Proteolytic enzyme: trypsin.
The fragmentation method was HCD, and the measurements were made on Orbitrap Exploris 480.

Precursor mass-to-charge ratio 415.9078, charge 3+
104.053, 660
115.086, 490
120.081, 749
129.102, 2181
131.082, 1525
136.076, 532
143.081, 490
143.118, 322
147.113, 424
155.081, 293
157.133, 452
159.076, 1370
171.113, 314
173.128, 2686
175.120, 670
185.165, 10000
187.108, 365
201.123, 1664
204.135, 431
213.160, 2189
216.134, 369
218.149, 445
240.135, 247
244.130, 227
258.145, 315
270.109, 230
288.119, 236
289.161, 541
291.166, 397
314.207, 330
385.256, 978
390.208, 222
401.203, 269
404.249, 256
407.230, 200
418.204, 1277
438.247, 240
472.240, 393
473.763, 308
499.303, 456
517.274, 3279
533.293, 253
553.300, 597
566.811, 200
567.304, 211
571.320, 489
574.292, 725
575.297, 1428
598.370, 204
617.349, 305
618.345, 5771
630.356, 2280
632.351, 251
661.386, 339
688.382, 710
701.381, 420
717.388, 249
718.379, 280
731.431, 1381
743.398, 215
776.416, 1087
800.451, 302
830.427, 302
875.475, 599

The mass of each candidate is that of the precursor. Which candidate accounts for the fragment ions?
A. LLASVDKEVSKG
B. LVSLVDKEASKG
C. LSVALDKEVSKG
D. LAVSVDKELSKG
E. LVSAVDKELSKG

Candidate E, LVSAVDKELSKG.

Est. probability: 0.99
Ion assignments:
185.165 → a2
187.108 → y2-NH3
204.135 → y2
213.160 → b2
258.145 → y5-H2O^2
291.166 → y3
404.249 → y4
438.247 → y8^2
472.240 → internal VDKE
473.763 → y9^2
517.274 → y10^2
533.293 → y5
566.811 → y11^2
567.304 → b6-H2O
661.386 → y6
776.416 → y7
875.475 → y8